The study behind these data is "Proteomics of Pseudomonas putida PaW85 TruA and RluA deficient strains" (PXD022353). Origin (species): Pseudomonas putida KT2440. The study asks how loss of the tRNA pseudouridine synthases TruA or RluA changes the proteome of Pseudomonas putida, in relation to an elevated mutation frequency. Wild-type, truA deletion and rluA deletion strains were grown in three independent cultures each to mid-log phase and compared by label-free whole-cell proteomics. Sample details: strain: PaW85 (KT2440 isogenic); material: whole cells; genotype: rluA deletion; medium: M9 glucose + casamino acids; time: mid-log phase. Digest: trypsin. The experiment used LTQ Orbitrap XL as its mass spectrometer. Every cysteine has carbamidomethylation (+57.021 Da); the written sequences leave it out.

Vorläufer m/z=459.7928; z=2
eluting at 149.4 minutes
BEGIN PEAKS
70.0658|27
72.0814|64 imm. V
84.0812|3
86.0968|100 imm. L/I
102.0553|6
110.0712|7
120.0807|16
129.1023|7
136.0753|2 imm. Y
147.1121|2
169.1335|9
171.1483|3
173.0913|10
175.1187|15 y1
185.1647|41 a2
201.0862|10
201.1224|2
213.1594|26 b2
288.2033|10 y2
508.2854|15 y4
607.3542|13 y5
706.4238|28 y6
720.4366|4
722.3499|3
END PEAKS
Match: LVVVGYLR (prob. 99%)
Modified residues: none; Chemical formula: C44H75N11O10; Theoretical neutral mass: 917.5698 Da; Intensity explained: 74%; Backbone bonds with an ion: 5 of 7; Protein's organism: Pseudomonas putida; Measured neutral mass: 917.571 Da; Residues whose order the peaks leave open: L1-V2, G5-Y6